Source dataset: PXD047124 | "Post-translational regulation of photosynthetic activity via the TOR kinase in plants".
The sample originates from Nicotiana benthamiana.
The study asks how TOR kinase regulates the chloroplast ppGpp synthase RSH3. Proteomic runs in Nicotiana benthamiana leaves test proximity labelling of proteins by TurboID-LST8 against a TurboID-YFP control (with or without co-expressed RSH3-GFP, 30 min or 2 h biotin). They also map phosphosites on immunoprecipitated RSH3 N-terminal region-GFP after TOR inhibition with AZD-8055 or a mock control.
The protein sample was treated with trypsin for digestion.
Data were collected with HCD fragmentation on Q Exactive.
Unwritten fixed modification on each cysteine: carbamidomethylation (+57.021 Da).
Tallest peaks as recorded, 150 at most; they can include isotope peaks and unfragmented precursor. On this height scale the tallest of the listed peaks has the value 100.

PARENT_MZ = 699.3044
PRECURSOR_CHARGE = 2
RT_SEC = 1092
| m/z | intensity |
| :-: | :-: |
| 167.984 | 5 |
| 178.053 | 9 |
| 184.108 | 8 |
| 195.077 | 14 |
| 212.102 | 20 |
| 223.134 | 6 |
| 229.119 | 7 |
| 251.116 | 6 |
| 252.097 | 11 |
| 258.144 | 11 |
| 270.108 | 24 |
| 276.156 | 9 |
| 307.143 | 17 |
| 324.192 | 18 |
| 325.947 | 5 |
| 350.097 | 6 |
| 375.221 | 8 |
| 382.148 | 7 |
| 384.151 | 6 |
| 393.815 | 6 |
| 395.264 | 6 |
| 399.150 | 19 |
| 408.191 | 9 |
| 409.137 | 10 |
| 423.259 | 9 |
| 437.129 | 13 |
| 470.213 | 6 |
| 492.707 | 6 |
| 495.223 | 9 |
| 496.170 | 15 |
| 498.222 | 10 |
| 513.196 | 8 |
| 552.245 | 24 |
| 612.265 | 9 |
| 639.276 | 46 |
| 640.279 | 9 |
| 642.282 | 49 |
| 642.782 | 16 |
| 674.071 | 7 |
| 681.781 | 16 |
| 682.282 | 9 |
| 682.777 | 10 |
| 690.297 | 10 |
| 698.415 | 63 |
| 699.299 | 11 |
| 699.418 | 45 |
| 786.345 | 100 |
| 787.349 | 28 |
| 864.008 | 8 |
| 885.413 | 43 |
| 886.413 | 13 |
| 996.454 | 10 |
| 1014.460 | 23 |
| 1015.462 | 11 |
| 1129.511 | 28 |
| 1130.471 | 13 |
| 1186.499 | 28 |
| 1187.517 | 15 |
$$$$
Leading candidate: NPGDEVFSGSTCK
How sure: almost certain, 99%
Theoretical neutral mass: 1396.5929 Da | Precursor mass error: +1.0 ppm | Share of listed intensity explained: 63% | Cleavages seen: 10 of 12 | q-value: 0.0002 | Precursor neutral mass: 1396.594 Da | Order taken from the database: G3-D4, C12-K13
Fragment annotation:
y7 786.345
y12 2+ 642.282
y6 639.276
y8 885.413
y11 1186.499
y7 iso1 787.349
PGD internal 270.108
y5 552.245
y9 1014.460
b2 212.102
PGDE internal 399.150
y2 307.143
y12 2+ iso1 642.782
b5-NH3 496.170
b2-NH3 195.077
y8 iso1 886.413
b3-NH3 252.097
y9 iso1 1015.462
prec 2+ 699.299
y9-H2O 996.454
PGDEV internal 498.222
prec-H2O 2+ 690.297
y4 495.223
y3 408.191
b6 612.265
y6 iso1 640.279
b5 513.196
a2 184.108
EV internal 229.119
b4 384.151
b3-H2O 251.116